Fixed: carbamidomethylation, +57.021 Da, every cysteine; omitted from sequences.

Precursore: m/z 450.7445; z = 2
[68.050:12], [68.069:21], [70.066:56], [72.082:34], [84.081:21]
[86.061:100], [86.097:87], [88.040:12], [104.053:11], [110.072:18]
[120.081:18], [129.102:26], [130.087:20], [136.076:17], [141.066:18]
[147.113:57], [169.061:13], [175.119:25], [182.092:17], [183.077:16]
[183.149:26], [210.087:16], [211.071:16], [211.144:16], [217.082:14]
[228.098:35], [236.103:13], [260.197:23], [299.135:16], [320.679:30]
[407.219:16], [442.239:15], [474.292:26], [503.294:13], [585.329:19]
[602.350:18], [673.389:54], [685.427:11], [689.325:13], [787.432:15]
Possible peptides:
  [+42.0106]-ANAQDVLK (prob. 80%)
  other (prob. 20%)
Observed mass: 899.474 Da
Ions assigned: 147.113: y1, 260.197: y2, 474.292: y4, 602.350: y5, 673.389: y6, 787.432: y7, 228.098: b2, 299.135: b3, 129.102: y1-H2O, 130.087: y1-NH3, 585.329: y5-NH3, 210.087: b2-H2O, 211.071: b2-NH3, 86.061: a1, 72.082: Imm-V, 84.081: Imm-K-NH3, 86.097: Imm-L/I, 88.040: Imm-D

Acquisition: Species in the dataset: Caenorhabditis briggsae and Pristionchus pacificus. The study tests whether the nematode GTSF-1 binds the RNA-dependent RNA polymerase RRF-3, rather than PIWI, across nematode species, and maps the binding domain. Immunoprecipitation with mass spectrometry of GTSF-1 from gravid adult lysates of C. briggsae and P. pacificus was compared with rabbit IgG control pull-downs or gtsf-1 deletion animals, with 4 biological replicates. Recorded for this sample: material: whole animals (gravid adults); genotype: wild type; treatment: IgG control (rabbit IgG); time: adult; extract: immunoprecipitation. Enzyme: trypsin. Instrument: Q Exactive Plus (fragmentation by HCD).